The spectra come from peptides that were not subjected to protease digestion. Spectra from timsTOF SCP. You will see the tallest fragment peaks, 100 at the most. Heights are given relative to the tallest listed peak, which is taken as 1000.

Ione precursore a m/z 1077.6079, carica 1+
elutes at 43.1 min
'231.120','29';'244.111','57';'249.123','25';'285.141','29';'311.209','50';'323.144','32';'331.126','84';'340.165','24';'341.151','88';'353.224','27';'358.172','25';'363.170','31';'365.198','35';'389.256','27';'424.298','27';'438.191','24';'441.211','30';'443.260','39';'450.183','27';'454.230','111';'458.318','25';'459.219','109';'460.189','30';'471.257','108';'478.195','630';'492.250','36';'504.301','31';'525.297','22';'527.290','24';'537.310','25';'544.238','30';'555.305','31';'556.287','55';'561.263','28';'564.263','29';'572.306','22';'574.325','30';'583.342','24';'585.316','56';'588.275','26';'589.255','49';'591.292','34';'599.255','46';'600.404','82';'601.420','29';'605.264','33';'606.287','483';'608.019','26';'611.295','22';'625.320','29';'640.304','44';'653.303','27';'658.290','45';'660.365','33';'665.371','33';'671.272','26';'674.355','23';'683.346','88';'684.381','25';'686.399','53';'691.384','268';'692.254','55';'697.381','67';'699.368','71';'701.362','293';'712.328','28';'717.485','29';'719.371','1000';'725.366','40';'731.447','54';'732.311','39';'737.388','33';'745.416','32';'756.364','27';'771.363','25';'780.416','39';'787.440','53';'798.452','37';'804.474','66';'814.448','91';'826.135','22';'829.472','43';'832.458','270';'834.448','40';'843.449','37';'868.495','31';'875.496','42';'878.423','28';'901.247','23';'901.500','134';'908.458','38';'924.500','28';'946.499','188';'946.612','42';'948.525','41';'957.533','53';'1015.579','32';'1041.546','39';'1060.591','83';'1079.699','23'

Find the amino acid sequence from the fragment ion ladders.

Precursor neutral mass is 1076.601 Da (m/z 1077.6079, charge state 1+).

b ladder from the N-terminus, baseline proton = 1.007:
b2 249.123: +248.116 = a gap that fits F + T (order open)
b3 363.170: +114.047 = N
b4 478.195: +115.025 = D
b5 606.287: +128.092 = K
b6 719.371: +113.084 = L/I
b7 832.458: +113.087 = L/I
b8 946.499: +114.041 = N
Last b ion to whole peptide (MH+, less water): 113.10 = L/I

Combined: {248.116}NDKLLNL. These steps give only the mass of each gap. Mass does not tell L from I, so L stands for either.

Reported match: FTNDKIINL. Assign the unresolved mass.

248.116 Da is FT, whose residues add up to 248.116.
Its calculated mass is 1076.587 Da, and the precursor gives 1076.601.

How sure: 0.99
Peak assignments: 600.404 y(5), 829.472 y(7), 249.123 b(2), 363.170 b(3), 478.195 b(4), 606.287 b(5), 719.371 b(6), 832.458 b(7), 946.499 b(8), 460.189 b(4)-H2O, 588.275 b(5)-H2O, 589.255 b(5)-NH3, 701.362 b(6)-H2O, 814.448 b(7)-H2O, 691.384 a(6), 331.126 internal TND, 358.172 internal NDK, 459.219 internal TNDK, 471.257 internal NDKI